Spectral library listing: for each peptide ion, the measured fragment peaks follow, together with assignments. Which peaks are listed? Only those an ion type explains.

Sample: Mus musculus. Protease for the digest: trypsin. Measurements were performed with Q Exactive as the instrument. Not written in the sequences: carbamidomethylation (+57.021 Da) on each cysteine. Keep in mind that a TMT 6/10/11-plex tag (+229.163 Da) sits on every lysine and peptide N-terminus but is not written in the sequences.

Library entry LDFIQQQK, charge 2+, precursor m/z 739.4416
230.170 100 cleaved tag
263.102 4 internal-DF
315.261 17 a1
343.254 36 b1
376.276 54 y1
458.282 91 b2
487.309 6 y2-NH3
504.334 24 y2
577.357 7 a3
605.350 41 b3
615.371 7 y3-NH3
632.398 21 y3
690.443 9 a4
718.437 34 b4
730.439 14 precursor-H2O^2+
730.934 36 precursor-NH3^2+
743.427 7 y4-NH3
760.451 31 y4
846.489 22 b5
873.534 19 y5
974.552 14 b6
1020.607 43 y6
1102.606 13 b7
1135.629 27 y7
Probability: 0.99

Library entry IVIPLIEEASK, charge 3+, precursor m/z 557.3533
102.056 10 Imm-E
211.144 6 internal-IP
215.139 6 internal-IE-CO
230.170 17 cleaved tag
231.098 4 internal-EE-CO
241.082 7 internal-EE-H2O
243.134 13 internal-IE
259.091 10 internal-EE
315.258 5 a1
324.227 3 internal-IPL
343.253 9 b1
372.176 4 internal-IEE
376.276 38 y1
442.323 21 b2
453.273 3 internal-PLIE
463.308 67 y2
516.334 4 y3-H2O
534.345 43 y3
555.407 71 b3
645.373 4 y4-H2O
652.457 5 b4
663.387 27 y4
765.543 100 b5
774.416 7 y5-H2O
792.429 26 y5
878.625 13 b6
905.505 3 y6
Probability: 0.99

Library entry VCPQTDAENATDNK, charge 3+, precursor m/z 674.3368
158.092 8 internal-NA-CO
186.088 7 internal-NA
201.088 10 internal-AE
217.083 12 internal-TD
226.082 8 internal-EN-H2O
226.118 21 internal-PQ
230.170 59 cleaved tag
244.093 6 internal-EN
288.119 8 internal-TDA
315.130 6 internal-AEN
329.239 23 b1
376.275 36 y1
442.196 12 internal-PQTD
473.291 6 y2-NH3
489.269 100 b2
588.323 7 y3-NH3
605.345 62 y3
686.382 7 a4
688.379 7 y4-H2O
689.369 8 y4-NH3
706.394 88 y4
714.380 47 b4
777.431 26 y5
815.434 17 b5
873.458 6 y6-H2O
874.446 10 y6-NH3
891.476 17 y6
930.454 44 b6
1001.498 26 b7
1020.508 6 y7
1102.538 6 a8
1130.540 15 b8
1244.567 7 b9
Probability: 0.99